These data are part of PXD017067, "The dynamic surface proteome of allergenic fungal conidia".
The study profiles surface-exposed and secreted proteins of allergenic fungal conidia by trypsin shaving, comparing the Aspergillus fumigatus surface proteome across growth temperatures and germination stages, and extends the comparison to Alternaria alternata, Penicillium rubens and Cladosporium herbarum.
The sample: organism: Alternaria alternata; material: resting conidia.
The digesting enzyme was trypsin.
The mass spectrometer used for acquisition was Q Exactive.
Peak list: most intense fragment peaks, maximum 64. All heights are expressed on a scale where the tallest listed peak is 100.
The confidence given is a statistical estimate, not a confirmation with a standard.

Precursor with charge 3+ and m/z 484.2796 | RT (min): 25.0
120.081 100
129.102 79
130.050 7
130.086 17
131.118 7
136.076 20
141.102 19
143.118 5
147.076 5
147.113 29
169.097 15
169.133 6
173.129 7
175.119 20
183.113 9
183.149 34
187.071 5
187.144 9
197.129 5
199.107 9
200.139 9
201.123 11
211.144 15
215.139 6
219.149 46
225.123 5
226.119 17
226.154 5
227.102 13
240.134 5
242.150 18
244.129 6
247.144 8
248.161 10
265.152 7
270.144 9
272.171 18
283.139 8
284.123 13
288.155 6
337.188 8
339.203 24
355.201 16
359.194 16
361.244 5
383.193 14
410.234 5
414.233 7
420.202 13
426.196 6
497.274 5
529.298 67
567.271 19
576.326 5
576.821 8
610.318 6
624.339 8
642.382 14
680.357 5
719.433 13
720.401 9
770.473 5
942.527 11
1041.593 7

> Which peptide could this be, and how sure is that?
APLQVGDKLPEGVK, very strong

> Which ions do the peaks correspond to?
129.102 -> y1-H2O+, 130.086 -> y1-NH3+, 141.102 -> a2+, 147.113 -> y1+, 169.097 -> b2+, 265.152 -> y5++, 284.123 -> PEG internal, 339.203 -> PLQ internal, 383.193 -> PEGV internal, 414.233 -> y4-H2O+, 529.298 -> y5+, 576.326 -> y11-H2O++, 576.821 -> y11-NH3++, 610.318 -> PLQVGD internal, 642.382 -> y6+, 770.473 -> y7+, 942.527 -> y9+, 1041.593 -> y10+